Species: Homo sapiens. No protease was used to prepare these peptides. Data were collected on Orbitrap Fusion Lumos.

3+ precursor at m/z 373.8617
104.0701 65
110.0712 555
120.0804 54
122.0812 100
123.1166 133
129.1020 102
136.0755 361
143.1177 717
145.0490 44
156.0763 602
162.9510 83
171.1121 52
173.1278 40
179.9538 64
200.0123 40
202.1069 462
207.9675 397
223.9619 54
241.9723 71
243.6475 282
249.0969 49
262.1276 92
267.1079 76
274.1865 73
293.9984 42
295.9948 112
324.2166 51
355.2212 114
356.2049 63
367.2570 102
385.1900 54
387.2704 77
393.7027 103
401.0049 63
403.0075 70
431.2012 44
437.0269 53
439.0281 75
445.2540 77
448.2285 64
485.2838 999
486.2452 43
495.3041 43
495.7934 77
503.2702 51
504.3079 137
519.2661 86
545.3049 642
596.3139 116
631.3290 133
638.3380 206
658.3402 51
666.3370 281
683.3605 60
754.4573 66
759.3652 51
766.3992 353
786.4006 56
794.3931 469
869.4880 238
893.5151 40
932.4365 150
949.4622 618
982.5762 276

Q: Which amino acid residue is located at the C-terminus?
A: Histidine, symbol H.

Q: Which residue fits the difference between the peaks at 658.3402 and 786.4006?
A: The observed gap, 128.0604, agrees with the residue mass of glutamine (Q), 128.0586.

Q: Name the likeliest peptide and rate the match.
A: GLYQRAFQH (secure, 98%)

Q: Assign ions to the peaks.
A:
  156.0763 y1
  431.2012 y3
  658.3402 y5
  786.4006 y6
  393.7027 y6²⁺
  949.4622 y7
  171.1121 b2
  267.1079 y2-NH3
  385.1900 y6-NH3²⁺
  932.4365 y7-NH3
  143.1177 a2
  356.2049 internal QRA
  448.2285 internal YQR
  503.2702 internal QRAF
  519.2661 internal YQRA
  110.0712 imm. H
  120.0804 imm. F
  136.0755 imm. Y